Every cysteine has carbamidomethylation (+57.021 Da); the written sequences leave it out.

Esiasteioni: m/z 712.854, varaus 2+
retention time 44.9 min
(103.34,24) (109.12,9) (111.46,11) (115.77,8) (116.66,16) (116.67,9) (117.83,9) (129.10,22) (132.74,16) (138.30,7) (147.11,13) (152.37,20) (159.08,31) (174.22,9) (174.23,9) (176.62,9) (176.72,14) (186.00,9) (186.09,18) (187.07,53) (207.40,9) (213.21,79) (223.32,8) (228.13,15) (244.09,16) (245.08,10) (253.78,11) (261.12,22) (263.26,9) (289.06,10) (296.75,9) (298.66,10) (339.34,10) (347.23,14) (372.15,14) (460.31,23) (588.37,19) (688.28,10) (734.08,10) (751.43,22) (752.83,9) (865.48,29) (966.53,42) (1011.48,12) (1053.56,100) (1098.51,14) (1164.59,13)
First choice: DAGQSTNYQLTVK
Est. probability: 99%
Not ruled out: -
Mods: none; Elemental formula: C60H97N17O23; Protein: Uncharacterized protein (AWC38_SpisGene1831, A0A2B4SXL5); Species: Stylophora pistillata; Precursor neutral mass: 1423.693 Da; Order not fixed by the main ion series: D1-A2, T11-V12
Peak annotations: {"y1-18": 129.10, "y1": 147.11, "a2": 159.08, "int. GQ": 186.09, "b2": 187.07, "b3": 244.09, "y3": 347.23, "b4": 372.15, "y4": 460.31, "y5": 588.37, "y6": 751.43, "y7": 865.48, "y8": 966.53, "y9": 1053.56, "y10-17": 1164.59}

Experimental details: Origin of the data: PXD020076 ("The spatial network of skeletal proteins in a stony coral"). The origin of the sample is Stylophora pistillata. Experimental condition: material: skeleton (cleaned skeletal powder); treatment: BS3 cross-linking; extract: EDTA-soluble skeletal organic matrix. The peptides come from proteins digested with trypsin. These spectra were measured on Q Exactive HF.